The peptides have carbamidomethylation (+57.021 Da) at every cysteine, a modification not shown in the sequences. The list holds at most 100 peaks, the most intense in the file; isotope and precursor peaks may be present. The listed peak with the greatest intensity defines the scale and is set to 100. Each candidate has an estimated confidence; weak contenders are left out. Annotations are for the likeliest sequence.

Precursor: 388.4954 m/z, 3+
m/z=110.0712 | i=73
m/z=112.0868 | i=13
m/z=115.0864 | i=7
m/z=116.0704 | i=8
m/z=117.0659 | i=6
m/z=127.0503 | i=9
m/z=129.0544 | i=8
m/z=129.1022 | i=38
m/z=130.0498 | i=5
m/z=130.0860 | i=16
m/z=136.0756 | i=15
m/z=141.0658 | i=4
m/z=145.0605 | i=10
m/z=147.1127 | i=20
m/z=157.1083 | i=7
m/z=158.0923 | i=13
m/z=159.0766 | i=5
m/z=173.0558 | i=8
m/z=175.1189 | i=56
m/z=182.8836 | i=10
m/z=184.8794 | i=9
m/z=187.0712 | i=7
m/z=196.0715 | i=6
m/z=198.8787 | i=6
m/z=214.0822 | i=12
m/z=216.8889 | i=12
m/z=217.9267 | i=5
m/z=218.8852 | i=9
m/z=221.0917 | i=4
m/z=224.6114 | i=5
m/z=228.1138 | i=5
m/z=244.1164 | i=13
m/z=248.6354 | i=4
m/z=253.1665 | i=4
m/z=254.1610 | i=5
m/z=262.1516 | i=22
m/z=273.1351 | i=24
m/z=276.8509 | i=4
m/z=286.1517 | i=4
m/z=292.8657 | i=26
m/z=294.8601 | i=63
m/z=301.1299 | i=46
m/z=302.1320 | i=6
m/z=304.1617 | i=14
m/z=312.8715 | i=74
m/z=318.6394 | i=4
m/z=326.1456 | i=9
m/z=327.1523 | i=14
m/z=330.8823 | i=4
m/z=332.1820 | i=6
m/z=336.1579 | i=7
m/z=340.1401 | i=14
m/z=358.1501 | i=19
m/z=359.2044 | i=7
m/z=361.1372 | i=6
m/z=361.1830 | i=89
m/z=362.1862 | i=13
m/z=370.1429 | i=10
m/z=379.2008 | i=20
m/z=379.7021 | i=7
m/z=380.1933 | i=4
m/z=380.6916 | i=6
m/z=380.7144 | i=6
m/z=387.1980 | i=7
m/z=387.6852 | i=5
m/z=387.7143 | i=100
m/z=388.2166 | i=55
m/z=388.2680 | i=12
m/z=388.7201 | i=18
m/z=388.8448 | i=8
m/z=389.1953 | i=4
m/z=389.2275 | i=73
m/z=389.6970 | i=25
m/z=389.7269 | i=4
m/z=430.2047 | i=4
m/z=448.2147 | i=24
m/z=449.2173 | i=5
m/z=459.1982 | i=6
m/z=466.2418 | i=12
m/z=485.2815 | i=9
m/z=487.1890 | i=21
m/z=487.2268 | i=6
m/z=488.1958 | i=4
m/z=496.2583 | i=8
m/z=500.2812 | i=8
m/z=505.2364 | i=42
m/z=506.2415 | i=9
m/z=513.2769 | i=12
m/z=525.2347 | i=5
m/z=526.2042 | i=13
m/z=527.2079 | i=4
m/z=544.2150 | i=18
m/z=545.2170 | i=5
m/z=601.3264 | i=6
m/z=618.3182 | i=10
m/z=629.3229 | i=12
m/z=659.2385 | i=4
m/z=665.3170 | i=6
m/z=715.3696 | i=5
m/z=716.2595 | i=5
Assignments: y1 = 175.1189, y2 = 304.1617, y3 = 361.1830, y4 = 448.2147, y4^2+ = 224.6114, y5 = 505.2364, b2 = 301.1299, b3 = 358.1501, b4 = 487.1890, b5 = 544.2150, b6 = 659.2385, b7 = 716.2595, y1-18 = 157.1083, y1-17 = 158.0923, y2-18 = 286.1517, y4-18 = 430.2047, y5-18 = 487.2268, y5-18^2+ = 244.1164, b3-18 = 340.1401, b5-18 = 526.2042, a2 = 273.1351, a4 = 459.1982, int(GS-28) = 117.0659, int(GS-18) = 127.0503, int(GS) = 145.0605, int(GE-28) = 159.0766, int(GD) = 173.0558, int(GE) = 187.0712, int(YG) = 221.0917, imm(H) = 110.0712, imm(R-17) = 112.0868, imm(Y) = 136.0756, b2 M+1 = 302.1320, y3 M+1 = 362.1862, y4 M+1 = 449.2173, b4 M+1 = 488.1958, y5 M+1 = 506.2415, b5-18 M+1 = 527.2079, b5 M+1 = 545.2170
Best match: HYGEGDGSGER
Assignment confidence: confident
Theoretical neutral mass: 1162.4639 Da
Precursor error: +0.4 ppm
Cleavages seen: 9 of 10
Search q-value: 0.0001
Protein match: ABC transporter permease (GQ588_05130, A0A857DHV1)

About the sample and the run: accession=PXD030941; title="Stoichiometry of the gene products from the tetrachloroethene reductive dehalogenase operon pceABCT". Biological source: Dehalobacter restrictus. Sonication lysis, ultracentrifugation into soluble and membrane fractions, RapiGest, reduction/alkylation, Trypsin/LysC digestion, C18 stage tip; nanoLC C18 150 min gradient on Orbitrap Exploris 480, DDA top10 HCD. Protein cleavage by trypsin. Data were collected with HCD fragmentation on Orbitrap Exploris 480.